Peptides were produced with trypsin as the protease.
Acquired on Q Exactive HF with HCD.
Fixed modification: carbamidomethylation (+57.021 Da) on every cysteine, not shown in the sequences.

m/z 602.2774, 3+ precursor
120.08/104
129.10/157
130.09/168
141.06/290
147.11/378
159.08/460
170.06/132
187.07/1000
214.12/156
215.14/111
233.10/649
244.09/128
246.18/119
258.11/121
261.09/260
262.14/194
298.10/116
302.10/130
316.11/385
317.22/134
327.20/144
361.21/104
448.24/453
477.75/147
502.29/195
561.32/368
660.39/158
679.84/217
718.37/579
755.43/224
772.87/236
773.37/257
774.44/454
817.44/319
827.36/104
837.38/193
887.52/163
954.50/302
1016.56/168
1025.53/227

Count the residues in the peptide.
17 residues.

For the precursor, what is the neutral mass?
1803.810 Da, i.e. (m/z − 1.00728) × 3.

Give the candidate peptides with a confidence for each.
MEGEGFEAHVSEGQAVK
Confidence: 0.99

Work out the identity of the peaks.
  120.08 Imm-F
  129.10 y1-H2O
  130.09 y1-NH3
  147.11 y1
  159.08 int EG-CO
  187.07 int EG
  233.10 a2
  244.09 int GEG
  246.18 y2
  261.09 b2
  298.10 int EGE-H2O
  316.11 int EGE
  317.22 y3
  477.75 y9++
  502.29 y5
  679.84 y13++
  718.37 y7
  772.87 y15++
  773.37 y15++ isotope
  817.44 y8
  837.38 y16++
  954.50 y9
  1025.53 y10

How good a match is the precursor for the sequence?
Error +0.3 ppm vs. calculated m/z 602.2772.

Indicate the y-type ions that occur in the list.
y1, y2, y3, y5, y7, y8, y9, y10, y13, y15 and y16.